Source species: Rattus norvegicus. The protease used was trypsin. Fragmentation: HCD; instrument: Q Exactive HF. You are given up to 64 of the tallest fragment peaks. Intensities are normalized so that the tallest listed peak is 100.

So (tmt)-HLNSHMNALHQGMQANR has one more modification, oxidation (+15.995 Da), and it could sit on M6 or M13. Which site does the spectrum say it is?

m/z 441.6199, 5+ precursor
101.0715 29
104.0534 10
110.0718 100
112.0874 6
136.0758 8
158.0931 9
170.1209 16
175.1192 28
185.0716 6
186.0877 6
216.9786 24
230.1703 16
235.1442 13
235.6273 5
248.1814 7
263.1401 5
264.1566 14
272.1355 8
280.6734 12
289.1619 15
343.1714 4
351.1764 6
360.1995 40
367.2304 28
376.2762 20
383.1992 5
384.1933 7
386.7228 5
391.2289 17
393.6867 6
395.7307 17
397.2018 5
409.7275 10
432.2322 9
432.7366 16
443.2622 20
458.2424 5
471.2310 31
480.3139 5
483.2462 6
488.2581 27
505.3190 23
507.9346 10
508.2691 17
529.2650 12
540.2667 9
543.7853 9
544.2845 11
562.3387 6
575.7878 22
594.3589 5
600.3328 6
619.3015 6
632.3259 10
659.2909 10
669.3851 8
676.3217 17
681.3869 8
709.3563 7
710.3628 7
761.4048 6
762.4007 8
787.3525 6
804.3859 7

Supporting ion data: b12³⁺ at 529.2650, b8²⁺ at 575.7878 and y6 at 676.3217. Fit: M6, not M13. It sits on M6: (tmt)-HLNSHM(ox)NALHQGMQANR.

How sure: 90%
Fragment annotation: 101.0715: Q immonium, 104.0534: M immonium, 110.0718: H immonium, 112.0874: R-NH3 immonium, 158.0931: y1-NH3, 175.1192: y1, 186.0877: int. NA, 230.1703: cleaved tag, 272.1355: y2-NH3, 289.1619: y2, 343.1714: y3-NH3, 360.1995: y3, 367.2304: b1, 384.1933: b8³⁺, 409.7275: b5²⁺, 480.3139: b2, 483.2462: b6²⁺, 488.2581: y4, 529.2650: b12³⁺, 540.2667: b7²⁺, 575.7878: b8²⁺, 594.3589: b3, 619.3015: y5, 632.3259: b9²⁺, 659.2909: y6-NH3, 676.3217: y6, 681.3869: b4, 787.3525: y7-NH3, 804.3859: y7